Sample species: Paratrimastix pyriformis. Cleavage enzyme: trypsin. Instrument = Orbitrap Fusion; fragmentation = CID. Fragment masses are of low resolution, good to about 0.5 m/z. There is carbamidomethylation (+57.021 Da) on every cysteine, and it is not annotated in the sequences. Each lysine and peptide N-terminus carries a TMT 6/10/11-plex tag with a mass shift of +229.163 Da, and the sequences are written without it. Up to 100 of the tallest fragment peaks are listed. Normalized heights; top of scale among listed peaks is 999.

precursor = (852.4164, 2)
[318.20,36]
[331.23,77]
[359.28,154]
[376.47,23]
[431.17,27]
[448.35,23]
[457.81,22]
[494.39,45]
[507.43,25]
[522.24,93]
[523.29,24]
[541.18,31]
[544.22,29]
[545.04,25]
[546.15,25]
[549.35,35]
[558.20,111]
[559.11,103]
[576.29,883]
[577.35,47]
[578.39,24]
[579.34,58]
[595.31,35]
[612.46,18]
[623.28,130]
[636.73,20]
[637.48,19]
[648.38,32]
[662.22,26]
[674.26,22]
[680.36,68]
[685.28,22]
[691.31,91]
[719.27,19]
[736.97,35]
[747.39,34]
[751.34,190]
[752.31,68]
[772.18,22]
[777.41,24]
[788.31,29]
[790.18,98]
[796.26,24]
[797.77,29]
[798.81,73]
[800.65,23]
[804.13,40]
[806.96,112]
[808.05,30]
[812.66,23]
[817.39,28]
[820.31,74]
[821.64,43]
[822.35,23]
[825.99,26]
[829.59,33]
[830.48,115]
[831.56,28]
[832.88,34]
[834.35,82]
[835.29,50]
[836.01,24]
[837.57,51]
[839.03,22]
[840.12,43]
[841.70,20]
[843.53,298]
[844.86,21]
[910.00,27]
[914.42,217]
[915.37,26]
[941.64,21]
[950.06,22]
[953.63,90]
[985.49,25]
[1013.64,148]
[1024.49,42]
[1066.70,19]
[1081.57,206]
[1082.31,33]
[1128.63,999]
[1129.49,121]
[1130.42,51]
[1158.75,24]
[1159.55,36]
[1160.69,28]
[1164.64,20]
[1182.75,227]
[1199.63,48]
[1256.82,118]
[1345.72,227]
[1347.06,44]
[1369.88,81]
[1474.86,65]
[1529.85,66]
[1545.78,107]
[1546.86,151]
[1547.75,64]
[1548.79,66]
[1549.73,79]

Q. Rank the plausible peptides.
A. EYTGAYVDQLCR
ID confidence: 99%
Could also be: none

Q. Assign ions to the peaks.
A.
y3 +LCR: 448.35
y4 +Q: 576.29
y5 +D: 691.31
y6 +V: 790.18
y7 +Y: 953.63
y8 +A: 1024.49
y9 +G: 1081.57
y10 +T: 1182.75
y11 +Y: 1345.72
b1 +E: 359.28
b2 +Y: 522.24
b3 +T: 623.28
b4 +G: 680.36
b5 +A: 751.34
b6 +Y: 914.42
b7 +V: 1013.64
b8 +D: 1128.63
b9 +Q: 1256.82
b10 +L: 1369.88
b11 +C: 1529.85
y2-NH3: 318.20
y4-H2O: 558.20
y5-NH3: 674.26
y10-H2O: 1164.64
a1: 331.23
a2: 494.39
a3: 595.31
precursor-H2O++: 843.53
b2 isotope: 523.29
y4 isotope: 577.35
b5 isotope: 752.31
b6 isotope: 915.37
b8 isotope: 1129.49

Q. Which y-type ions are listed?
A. y3, y4, y5, y6, y7, y8, y9, y10 and y11.

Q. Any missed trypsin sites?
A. It has none.